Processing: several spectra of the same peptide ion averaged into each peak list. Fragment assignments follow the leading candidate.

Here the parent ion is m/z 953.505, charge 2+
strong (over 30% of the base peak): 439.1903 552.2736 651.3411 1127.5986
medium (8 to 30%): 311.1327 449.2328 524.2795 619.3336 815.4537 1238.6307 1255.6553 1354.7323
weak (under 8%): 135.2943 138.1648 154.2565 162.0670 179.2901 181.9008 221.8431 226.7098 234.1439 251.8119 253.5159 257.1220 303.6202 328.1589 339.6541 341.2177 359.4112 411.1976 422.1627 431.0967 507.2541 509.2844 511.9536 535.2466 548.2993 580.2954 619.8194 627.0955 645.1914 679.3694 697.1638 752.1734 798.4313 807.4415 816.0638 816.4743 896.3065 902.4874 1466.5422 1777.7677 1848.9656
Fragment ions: y2 +SK 234.14, y4 +SQ 449.23, y5 +V 548.30, y6 +A 619.33, y8 +PV 815.45, y9 +S 902.49, y11 +PQ 1127.60, y12 +Q 1255.66, y13 +V 1354.73, y15++ +QI 798.43, b3 +Q(pyro)AQ 311.13, b4 +Q 439.19, b5 +I 552.27, b6 +V 651.34, y12-NH3 1238.63, y12-NH3++ 619.82, b4-NH3 422.16, b5-NH3 535.25, a4 411.20, a5 524.28, internal-QQ 257.12, internal-AQQ 328.16, internal-QIV 341.22
Likeliest peptide: Q(pyro)AQQIVQPQSPVAVSQSK, 99%
Molecular formula: C82H136N24O28 | Bond coverage: 11 of 17 | Residues whose order the peaks leave open: Q1-Q3, P8-Q9, P11-V12, S15-Q16, S17-K18

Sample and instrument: Sample: Mus musculus. Ions fragmented via HCD.